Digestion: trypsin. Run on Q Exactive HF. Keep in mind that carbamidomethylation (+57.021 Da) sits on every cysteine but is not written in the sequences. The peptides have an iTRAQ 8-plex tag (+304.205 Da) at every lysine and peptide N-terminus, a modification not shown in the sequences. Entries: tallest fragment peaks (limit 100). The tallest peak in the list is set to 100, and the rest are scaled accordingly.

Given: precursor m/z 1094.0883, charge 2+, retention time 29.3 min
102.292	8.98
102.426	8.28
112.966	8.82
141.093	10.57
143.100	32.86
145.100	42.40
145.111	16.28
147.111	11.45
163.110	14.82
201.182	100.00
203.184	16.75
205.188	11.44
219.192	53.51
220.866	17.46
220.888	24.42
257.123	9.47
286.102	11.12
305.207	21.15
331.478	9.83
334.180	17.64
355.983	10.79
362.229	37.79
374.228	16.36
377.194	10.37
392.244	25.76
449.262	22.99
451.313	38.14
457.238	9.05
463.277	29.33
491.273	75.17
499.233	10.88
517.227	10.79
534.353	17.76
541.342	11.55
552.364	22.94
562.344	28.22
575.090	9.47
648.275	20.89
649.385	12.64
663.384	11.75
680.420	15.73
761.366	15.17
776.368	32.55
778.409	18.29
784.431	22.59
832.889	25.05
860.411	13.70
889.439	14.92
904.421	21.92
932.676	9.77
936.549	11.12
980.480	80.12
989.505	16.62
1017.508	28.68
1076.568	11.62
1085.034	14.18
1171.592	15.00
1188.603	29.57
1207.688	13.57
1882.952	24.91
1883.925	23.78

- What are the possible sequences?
  SGLSESDISAGGAAQTK
Conf.: near certain, 99%
Also possible: nothing close

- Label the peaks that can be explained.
  m/z 257.12: internal AGGA
m/z 392.24: b1
m/z 449.26: b2
m/z 451.31: y1
m/z 534.35: a3
m/z 552.36: y2
m/z 562.34: b3
m/z 649.39: b4
m/z 663.38: y3-NH3
m/z 680.42: y3
m/z 778.41: b5
m/z 936.55: y7
m/z 980.48: b7
m/z 1207.69: y10

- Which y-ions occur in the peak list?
  y1, y2, y3, y7 and y10.

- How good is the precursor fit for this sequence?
  The calculated m/z is 1094.0893, so the error is -0.9 ppm.

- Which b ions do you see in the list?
  b1, b2, b3, b4, b5 and b7.

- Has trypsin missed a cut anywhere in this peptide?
  Zero missed sites.